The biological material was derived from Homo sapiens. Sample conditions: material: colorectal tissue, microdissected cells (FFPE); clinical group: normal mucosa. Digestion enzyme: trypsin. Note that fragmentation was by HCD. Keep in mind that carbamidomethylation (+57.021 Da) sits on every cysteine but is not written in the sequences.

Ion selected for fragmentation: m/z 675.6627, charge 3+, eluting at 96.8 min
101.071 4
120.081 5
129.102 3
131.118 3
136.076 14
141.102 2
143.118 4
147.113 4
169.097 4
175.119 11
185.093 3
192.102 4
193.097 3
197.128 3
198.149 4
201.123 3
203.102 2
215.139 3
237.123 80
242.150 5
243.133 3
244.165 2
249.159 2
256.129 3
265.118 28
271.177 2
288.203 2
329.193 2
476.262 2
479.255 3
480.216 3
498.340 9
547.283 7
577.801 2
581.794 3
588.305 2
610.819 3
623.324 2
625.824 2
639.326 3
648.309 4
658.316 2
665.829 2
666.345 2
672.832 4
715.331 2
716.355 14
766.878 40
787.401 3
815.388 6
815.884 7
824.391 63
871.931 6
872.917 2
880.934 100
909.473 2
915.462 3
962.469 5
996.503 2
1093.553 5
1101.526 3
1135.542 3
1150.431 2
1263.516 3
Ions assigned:
880.934	y15++
237.123	a2+
824.391	y14++
766.878	y13++
265.118	b2+
716.355	y12++
136.076	Imm-Y
175.119	y1+
498.340	y4+
815.884	y14-NH3++
871.931	y15-H2O++
815.388	y14-H2O++
962.469	y16++
101.071	Imm-Q
672.832	y11++
1101.526	y9+
271.177	y2-NH3+
288.203	y2+
Leading candidate: TYLDTSSRGEQCEPILR - 0.99
PTMs: only the fixed ones | Chemical formula: C84H137N25O31S | Calculated mass: 2023.9633 Da | From protein: Dedicator of cytokinesis protein 2 (DOCK2, Q92608) | Protein positions: 719-735 | Measured neutral mass: 2023.966 Da | Order not fixed by the main ion series: S7-R8, G9-E13, P14-I15